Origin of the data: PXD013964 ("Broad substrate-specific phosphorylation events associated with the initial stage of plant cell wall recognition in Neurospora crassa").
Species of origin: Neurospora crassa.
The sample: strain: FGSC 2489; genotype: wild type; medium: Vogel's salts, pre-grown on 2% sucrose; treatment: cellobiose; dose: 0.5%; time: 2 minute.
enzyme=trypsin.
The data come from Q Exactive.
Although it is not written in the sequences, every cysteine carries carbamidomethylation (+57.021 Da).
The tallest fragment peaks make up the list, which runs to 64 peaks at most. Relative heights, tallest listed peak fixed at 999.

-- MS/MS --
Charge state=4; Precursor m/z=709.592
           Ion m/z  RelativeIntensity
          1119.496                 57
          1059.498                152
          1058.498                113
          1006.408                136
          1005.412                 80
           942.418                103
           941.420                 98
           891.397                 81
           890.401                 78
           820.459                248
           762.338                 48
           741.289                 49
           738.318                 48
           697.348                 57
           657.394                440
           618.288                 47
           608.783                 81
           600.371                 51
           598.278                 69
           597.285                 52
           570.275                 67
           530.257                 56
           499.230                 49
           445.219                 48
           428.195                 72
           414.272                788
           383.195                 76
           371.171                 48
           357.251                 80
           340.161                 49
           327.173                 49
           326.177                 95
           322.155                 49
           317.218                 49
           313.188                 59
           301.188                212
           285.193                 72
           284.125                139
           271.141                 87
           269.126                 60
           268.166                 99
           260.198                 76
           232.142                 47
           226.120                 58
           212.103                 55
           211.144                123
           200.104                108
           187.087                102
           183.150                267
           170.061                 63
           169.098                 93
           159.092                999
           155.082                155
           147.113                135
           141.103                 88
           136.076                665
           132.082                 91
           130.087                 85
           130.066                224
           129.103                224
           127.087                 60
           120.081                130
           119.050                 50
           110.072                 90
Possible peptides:
* GPNGFAAGVAAQHSQDYSAWYGSVPGLK | 0.90
PTMs: none | Formula: C128H183N35O39 | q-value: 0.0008 | Source protein: Pyruvate dehydrogenase E1 component subunit beta (ace-3, Q1K937) | Residues: 165-192 | Neutral mass: 2834.339 Da | Residues whose order the peaks leave open: G1-P2, G4-W20, S23-V24
Explained peaks: 110.07 -> immonium H, 120.08 -> immonium F, 127.09 -> a2, 129.10 -> y1-H2O, 130.09 -> y1-NH3, 136.08 -> immonium Y, 147.11 -> y1, 155.08 -> b2, 159.09 -> immonium W, 200.10 -> int AQ, 212.10 -> int PN, 260.20 -> y2, 268.17 -> int PGL, 269.13 -> b3, 271.14 -> int AAQ, 317.22 -> y3, 414.27 -> y4, 597.29 -> b7-H2O, 600.37 -> y6, 657.39 -> y7, 820.46 -> y8